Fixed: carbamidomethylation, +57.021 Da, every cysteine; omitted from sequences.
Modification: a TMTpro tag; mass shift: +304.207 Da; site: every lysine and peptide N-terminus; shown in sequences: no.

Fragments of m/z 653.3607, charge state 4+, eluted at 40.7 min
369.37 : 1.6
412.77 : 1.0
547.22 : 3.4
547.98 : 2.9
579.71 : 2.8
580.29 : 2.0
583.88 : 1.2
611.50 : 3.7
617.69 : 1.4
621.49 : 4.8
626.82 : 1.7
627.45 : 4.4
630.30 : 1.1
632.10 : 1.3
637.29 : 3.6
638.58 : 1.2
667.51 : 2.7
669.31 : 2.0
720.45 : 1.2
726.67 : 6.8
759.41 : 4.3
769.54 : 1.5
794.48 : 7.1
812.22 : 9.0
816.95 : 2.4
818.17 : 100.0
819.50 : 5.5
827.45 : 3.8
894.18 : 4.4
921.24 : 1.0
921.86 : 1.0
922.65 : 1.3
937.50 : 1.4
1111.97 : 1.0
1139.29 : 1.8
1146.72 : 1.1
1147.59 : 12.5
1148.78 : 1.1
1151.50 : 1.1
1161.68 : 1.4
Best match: KSPGDEDDKDCK - highly likely, 90%
Intensity explained: 11%
Backbone bonds with an ion: 5 of 11
From protein: Hepatoma-derived growth factor-related protein 3 (Hdgfl3, Q9JMG7)
Species: Mus musculus
Explained peaks:
mz,ion
611.50,y2
637.29,y5++
667.51,b10+++
669.31,b7++
759.41,y7++
816.95,y8++
894.18,y10++

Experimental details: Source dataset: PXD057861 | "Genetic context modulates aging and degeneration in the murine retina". This sample is of Mus musculus origin. Sample conditions: material: retina; mixed conditions: nine mouse strains at 4, 12 and 18 months, both sexes, plus pooled carrier channel. Digestion was done with trypsin. Which instrument and fragmentation? Orbitrap Eclipse and CID. Fragment masses are of low resolution, good to about 0.5 m/z.